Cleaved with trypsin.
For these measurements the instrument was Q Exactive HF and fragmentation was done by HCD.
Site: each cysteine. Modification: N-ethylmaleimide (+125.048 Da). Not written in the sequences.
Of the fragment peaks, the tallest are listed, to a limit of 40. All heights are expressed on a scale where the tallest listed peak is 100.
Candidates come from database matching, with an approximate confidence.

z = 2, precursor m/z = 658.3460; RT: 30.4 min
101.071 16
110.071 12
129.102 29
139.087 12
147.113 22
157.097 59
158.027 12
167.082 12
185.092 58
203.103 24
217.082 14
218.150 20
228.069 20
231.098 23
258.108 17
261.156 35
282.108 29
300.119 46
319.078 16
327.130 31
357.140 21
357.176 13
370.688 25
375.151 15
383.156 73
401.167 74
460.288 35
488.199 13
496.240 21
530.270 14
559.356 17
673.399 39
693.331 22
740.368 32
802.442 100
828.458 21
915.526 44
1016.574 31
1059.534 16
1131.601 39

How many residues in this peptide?
The peptide is 11 residues long.

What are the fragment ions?
147.113  y1
218.150  y2
460.288  y3
559.356  y4
673.399  y5
802.442  y6
915.526  y7
1016.574  y8
1131.601  y9
185.092  b2
300.119  b3
401.167  b4
129.102  y1-H2O
167.082  b2-H2O
282.108  b3-H2O
383.156  b4-H2O
496.240  b5-H2O
157.097  a2
217.082  int. DT
357.176  int. IEN

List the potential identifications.
PSDTIENVK(+114.04)AK
Probability correct: 0.98

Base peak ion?
m/z 802.442 is identified as y6, representing the last 6 residues (ENVKAK), charge 1+.

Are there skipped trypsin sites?
None present.

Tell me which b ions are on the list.
b2, b3 and b4.

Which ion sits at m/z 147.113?
The ion y1 accounts for m/z 147.113: the last residue (K), charge 1+.